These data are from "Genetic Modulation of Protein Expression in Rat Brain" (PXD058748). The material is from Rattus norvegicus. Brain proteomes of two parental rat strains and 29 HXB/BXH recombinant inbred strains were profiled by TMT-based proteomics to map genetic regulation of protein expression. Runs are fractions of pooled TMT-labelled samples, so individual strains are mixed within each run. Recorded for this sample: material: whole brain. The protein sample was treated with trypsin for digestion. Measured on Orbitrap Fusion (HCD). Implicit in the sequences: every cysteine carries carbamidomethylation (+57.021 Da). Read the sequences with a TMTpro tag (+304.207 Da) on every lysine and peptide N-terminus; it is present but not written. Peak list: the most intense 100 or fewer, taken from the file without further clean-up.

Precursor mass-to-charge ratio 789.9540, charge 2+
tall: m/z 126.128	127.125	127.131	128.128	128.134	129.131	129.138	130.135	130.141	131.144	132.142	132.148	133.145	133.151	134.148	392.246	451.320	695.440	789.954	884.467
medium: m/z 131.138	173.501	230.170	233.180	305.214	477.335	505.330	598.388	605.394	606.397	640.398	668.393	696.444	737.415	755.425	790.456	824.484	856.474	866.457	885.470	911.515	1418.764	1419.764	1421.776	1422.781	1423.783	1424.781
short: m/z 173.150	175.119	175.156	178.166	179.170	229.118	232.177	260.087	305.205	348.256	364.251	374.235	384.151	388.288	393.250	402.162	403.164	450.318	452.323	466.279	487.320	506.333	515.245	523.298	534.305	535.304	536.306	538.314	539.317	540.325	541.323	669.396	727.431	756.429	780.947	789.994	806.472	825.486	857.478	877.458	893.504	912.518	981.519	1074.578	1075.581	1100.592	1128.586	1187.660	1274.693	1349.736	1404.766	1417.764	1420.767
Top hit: SLYSEPFK
Confidence in the match: confident, 99%
Not ruled out: none in contention
Modifications: only the fixed ones; Chemical formula: C62[13C]14H117N11[15N]4O20; Theoretical neutral mass: 1577.8950 Da; Precursor mass error: -1.0 ppm; Explained intensity: 86%; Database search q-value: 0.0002; Species: Rattus norvegicus; Observed mass: 1577.893 Da; Order not shown by the fragments: none
Annotation: reporter ion at 131.144; y3 at 695.440; reporter ion at 128.128; reporter ion at 130.135; reporter ion at 133.151; reporter ion at 132.142; reporter ion at 130.141; reporter ion at 129.131; reporter ion at 134.148; reporter ion at 127.131; reporter ion at 126.128; reporter ion at 132.148; reporter ion at 133.145; reporter ion at 128.134; reporter ion at 129.138; b5 at 884.467; b1 at 392.246; parent^2 at 789.954; y1 at 451.320; reporter ion at 127.125; reporter ion at 131.138; b2 at 505.330; b3 at 668.393; b4 at 755.425; intact tag at 305.214; y3 iso1 at 696.444; parent^2 iso1 at 790.456; y5 at 911.515; b5-18 at 866.457; a5 at 856.474; a3 at 640.398; a2 at 477.335; y4 at 824.484; y2 at 598.388; b4-18 at 737.415; b5 iso1 at 885.470; y1 iso1 at 452.323; y6 at 1074.578; y4-18 at 806.472; a1 at 364.251; b7 at 1128.586; a4 at 727.431; b2-18 at 487.320; y7 at 1187.660; b3 iso1 at 669.396; b4 iso1 at 756.429; y5 iso1 at 912.518; b6 at 981.519; b1 iso1 at 393.250; parent-18^2 at 780.947; y5-18 at 893.504; a7 at 1100.592; y6 iso1 at 1075.581; y4 iso1 at 825.486; a5 iso1 at 857.478; b2 iso1 at 506.333